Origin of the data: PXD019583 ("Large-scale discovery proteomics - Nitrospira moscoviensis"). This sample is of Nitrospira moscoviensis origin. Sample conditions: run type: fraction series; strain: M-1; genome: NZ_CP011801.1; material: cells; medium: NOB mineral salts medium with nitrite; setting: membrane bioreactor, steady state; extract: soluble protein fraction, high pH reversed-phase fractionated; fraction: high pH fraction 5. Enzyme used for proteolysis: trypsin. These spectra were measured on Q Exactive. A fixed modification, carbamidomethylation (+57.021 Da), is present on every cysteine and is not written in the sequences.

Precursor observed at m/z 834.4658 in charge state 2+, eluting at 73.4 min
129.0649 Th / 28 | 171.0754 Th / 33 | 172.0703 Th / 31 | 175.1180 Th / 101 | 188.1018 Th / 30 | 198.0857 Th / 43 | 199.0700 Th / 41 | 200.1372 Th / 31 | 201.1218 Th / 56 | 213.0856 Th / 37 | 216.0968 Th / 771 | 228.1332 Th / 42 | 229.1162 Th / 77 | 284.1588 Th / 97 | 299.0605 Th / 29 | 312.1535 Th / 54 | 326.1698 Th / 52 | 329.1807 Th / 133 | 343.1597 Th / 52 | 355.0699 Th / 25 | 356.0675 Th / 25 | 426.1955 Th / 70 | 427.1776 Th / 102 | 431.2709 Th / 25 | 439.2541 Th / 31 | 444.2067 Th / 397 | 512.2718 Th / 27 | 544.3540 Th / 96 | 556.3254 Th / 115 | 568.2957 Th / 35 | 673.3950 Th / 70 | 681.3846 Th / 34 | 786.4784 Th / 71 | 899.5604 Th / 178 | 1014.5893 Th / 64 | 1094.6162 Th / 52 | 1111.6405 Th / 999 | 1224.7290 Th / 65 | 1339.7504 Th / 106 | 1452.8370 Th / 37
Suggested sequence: TNIDIPDLIEIQKR (confidence 99%)
Calculated monoisotopic mass: 1666.9254 Da; Error: -5.0 ppm; Bond coverage: 11 of 13; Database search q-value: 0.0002; Protein match: DNA-directed RNA polymerase subunit beta (rpoB, A0A0K2GAJ6); Precursor neutral mass: 1666.917 Da
Fragment matches:
  175.1180 y1
  188.1018 a2
  198.0857 b2-H2O
  199.0700 b2-NH3
  200.1372 internal NI-CO
  201.1218 internal ID-CO
  213.0856 internal PD
  216.0968 b2
  228.1332 internal NI
  229.1162 internal ID
  312.1535 b3-NH3
  326.1698 internal DIP
  329.1807 b3
  343.1597 internal NID
  426.1955 b4-H2O
  427.1776 b4-NH3
  431.2709 y3
  439.2541 internal IDIP
  444.2067 b4
  544.3540 y4
  556.3254 y9^2
  568.2957 internal PDLIE
  673.3950 y5
  786.4784 y6
  899.5604 y7
  1014.5893 y8
  1094.6162 y9-NH3
  1111.6405 y9
  1224.7290 y10
  1339.7504 y11
  1452.8370 y12